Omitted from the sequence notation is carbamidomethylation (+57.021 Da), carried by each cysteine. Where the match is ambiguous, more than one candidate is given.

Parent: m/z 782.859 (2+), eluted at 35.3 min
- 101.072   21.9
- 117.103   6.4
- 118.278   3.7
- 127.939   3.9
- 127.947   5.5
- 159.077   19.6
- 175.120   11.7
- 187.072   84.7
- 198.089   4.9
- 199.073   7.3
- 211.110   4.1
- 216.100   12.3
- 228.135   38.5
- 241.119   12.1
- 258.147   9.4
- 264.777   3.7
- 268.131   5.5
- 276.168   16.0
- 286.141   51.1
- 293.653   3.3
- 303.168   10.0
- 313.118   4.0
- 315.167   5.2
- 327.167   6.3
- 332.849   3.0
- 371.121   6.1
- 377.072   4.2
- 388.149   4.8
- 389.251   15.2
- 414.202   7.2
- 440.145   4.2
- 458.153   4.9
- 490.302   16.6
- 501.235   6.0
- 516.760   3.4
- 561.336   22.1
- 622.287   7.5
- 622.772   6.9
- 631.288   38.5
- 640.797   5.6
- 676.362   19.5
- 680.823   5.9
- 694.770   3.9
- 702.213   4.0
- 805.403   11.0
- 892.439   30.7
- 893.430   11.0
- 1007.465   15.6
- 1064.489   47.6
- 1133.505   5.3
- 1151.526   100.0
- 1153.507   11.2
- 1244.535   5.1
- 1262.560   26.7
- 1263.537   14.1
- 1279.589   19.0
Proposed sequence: DAVQSGDSEDATLTR
Assignment confidence: 0.99
Modified residues: none
Formula: C61H101N19O29
Explained intensity: 80%
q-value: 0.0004
Order taken from the database: D1-A2
Peak identities:
  1151.526 y11
  187.072 b2
  286.141 b3
  1064.489 y10
  631.288 y12-H2O 2+
  228.135 internal VQ
  892.439 y8
  1262.560 y12-NH3
  561.336 y5
  101.072 imm(Q)
  159.077 a2
  676.362 y6
  1279.589 y12
  490.302 y4
  276.168 y2
  1007.465 y9
  389.251 y3
  216.100 internal QS
  175.120 y1
  805.403 y7
  258.147 a3
  414.202 b4
  501.235 b5
  680.823 y13-H2O 2+
  268.131 b3-H2O
  1133.505 y11-H2O
  315.167 internal VQS
  198.089 internal QS-H2O
  388.149 internal QSGD

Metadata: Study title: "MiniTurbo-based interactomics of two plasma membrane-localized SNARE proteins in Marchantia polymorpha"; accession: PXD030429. The sample was obtained from Marchantia polymorpha. Proteins were digested with trypsin. Fragmentation was carried out by HCD, with Q Exactive as the instrument.